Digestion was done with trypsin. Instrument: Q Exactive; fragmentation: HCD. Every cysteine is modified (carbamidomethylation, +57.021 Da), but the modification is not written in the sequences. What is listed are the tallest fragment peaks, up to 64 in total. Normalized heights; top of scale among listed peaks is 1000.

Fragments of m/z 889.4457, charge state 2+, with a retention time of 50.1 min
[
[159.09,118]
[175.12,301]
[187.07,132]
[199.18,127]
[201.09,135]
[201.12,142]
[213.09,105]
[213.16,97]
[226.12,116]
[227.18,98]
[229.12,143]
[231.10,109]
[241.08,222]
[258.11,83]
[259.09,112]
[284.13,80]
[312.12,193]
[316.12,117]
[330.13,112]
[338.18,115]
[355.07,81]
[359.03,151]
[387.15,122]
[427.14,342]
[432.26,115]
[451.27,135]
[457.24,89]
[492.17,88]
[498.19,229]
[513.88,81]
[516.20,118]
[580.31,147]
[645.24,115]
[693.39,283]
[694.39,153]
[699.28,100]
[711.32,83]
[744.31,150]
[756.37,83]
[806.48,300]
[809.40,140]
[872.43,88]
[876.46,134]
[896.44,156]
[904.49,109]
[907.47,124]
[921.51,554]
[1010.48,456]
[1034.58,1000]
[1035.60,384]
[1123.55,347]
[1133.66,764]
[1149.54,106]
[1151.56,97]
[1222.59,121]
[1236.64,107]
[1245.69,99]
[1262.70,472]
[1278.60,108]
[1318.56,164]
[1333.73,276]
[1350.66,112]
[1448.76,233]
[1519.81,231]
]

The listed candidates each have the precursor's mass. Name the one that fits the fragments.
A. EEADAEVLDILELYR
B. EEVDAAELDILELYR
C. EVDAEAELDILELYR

EEADAEVLDILELYR, labeled A.

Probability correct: 0.99
Annotated peaks:
175.12,y1
338.18,y2
451.27,y3
580.31,y4
693.39,y5
806.48,y6
921.51,y7
1034.58,y8
1133.66,y9
1262.70,y10
1333.73,y11
1448.76,y12
1519.81,y13
259.09,b2
330.13,b3
516.20,b5
645.24,b6
744.31,b7
904.49,y7-NH3
241.08,b2-H2O
312.12,b3-H2O
427.14,b4-H2O
498.19,b5-H2O
231.10,a2
187.07,internal-AD
199.18,internal-IL-CO
201.09,internal-EA
201.12,internal-EV-CO
213.16,internal-VL
227.18,internal-IL
229.12,internal-EV
258.11,internal-ADA
316.12,internal-EAD
387.15,internal-EADA